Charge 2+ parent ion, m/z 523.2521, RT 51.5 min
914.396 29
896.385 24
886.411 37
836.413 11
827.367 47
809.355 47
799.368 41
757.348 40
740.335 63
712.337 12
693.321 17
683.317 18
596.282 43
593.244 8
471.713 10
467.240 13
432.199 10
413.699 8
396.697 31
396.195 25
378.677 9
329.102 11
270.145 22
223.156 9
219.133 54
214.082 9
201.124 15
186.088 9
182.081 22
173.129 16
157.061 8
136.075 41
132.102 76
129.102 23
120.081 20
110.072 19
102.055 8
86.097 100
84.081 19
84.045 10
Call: RFYESGSSL (0.99)
Monoisotopic mass: 1044.4876 Da
Intensity explained: 64%
Residues whose order the peaks leave open: R1-Y3
Interpreted peaks: 132.102 [y1]; 219.133 [y2]; 467.240 [b3]; 596.282 [b4]; 683.317 [b5]; 740.335 [b6]; 827.367 [b7]; 914.396 [b8]; 201.124 [y2-H2O]; 809.355 [b7-H2O]; 896.385 [b8-H2O]; 712.337 [a6]; 799.368 [a7]; 84.045 [imm(E-H2O)]; 86.097 [imm(L/I)]; 102.055 [imm(E)]; 120.081 [imm(F)]; 136.075 [imm(Y)]

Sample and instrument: organism=Homo sapiens. No protease digestion was performed before the peptides were measured. The mass spectrometer used for acquisition was orbitrap.